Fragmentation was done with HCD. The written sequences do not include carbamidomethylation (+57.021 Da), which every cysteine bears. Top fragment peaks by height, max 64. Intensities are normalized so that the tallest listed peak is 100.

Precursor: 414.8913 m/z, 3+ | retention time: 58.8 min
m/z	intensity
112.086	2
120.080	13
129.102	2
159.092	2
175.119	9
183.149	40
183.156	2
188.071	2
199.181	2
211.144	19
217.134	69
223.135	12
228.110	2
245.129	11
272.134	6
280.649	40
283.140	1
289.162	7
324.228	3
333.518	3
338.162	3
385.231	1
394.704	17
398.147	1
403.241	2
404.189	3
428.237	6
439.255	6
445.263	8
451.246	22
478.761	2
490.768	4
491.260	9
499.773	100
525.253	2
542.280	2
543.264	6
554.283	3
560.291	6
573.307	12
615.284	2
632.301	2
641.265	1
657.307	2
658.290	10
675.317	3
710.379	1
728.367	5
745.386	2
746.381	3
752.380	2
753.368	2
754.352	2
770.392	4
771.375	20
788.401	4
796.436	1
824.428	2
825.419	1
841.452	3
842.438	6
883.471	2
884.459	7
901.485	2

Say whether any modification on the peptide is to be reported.
None to report.

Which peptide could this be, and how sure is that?
PFPIIDDRNR
Assignment confidence: 0.99

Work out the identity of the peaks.
imm. R-NH3 = 112.086; imm. F = 120.080; y1 = 175.119; PI-CO internal = 183.149; PI internal = 211.144; a2 = 217.134; y3^2+ = 223.135; b2 = 245.129; y2-NH3 = 272.134; y4^2+ = 280.649; y2 = 289.162; PII internal = 324.228; y8^3+ = 333.518; y5^2+ = 338.162; y6^2+ = 394.704; y3-NH3 = 428.237; PIID internal = 439.255; y3 = 445.263; y7^2+ = 451.246; y8-H2O^2+ = 490.768; y8-NH3^2+ = 491.260; y8^2+ = 499.773; y4-H2O = 542.280; y4-NH3 = 543.264; PIIDD internal = 554.283; y4 = 560.291; y9^2+ = 573.307; y5-H2O = 657.307; y5-NH3 = 658.290; y5 = 675.317; PIIDDR internal = 710.379; y6-H2O = 770.392; y6-NH3 = 771.375; y6 = 788.401; y7-H2O = 883.471; y7-NH3 = 884.459; y7 = 901.485